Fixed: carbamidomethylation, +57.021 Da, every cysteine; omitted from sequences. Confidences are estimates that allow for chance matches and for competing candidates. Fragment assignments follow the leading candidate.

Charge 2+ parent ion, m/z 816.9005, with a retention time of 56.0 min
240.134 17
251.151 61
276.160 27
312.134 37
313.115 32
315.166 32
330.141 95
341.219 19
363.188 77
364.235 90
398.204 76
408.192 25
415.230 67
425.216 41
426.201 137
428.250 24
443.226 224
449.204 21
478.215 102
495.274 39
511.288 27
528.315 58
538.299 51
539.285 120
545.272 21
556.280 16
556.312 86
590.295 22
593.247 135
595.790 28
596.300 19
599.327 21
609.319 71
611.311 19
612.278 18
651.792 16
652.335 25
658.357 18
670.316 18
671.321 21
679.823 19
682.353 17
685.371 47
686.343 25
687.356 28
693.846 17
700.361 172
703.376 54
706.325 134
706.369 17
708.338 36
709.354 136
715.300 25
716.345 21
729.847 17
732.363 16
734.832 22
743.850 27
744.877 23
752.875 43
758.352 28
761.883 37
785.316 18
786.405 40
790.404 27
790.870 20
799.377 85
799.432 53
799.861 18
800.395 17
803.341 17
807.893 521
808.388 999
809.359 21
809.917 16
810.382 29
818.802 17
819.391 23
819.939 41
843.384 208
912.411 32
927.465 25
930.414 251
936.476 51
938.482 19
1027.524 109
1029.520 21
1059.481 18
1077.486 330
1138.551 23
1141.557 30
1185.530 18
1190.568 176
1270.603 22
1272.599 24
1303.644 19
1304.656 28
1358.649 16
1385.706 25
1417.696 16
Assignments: 276.160 is y2, 363.188 is y3, 478.215 is y4, 593.247 is y5, 706.325 is y6, 843.384 is y7, 930.414 is y8, 1077.486 is y9, 1190.568 is y10, 595.790 is y10++, 1303.644 is y11, 652.335 is y11++, 1417.696 is y12, 709.354 is y12++, 752.875 is y13++, 330.141 is b3, 443.226 is b4, 556.312 is b5, 703.376 is b6, 790.404 is b7, 927.465 is b8, 1270.603 is b11, 743.850 is b13++, 912.411 is y8-H2O, 1059.481 is y9-H2O, 312.134 is b3-H2O, 313.115 is b3-NH3, 425.216 is b4-H2O, 426.201 is b4-NH3, 538.299 is b5-H2O, 539.285 is b5-NH3, 685.371 is b6-H2O, 686.343 is b6-NH3, 1138.551 is b10-NH3, 670.316 is b12-H2O++, 734.832 is b13-H2O++, 415.230 is a4, 528.315 is a5, 807.893 is parent-H2O++, 808.388 is parent-NH3++, 251.151 is internal HL, 315.166 is internal SNL, 341.219 is internal NLL, 428.250 is internal SNLL, 1304.656 is y11 iso1
Top candidate: QSNLLFSHLDDSEK
How sure: firm
Modifications: none
Calculated monoisotopic mass: 1631.7791 Da
Precursor mass error: +4.5 ppm
Matched intensity: 73%
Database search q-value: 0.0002
Termini: one end was not made by the enzyme
Residues the ladder does not order: none

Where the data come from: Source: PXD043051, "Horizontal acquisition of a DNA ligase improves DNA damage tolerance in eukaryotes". Organism: Adineta vaga. Sample details: material: whole animal soluble protein extract. Digestion protease: trypsin. The data come from timsTOF Pro.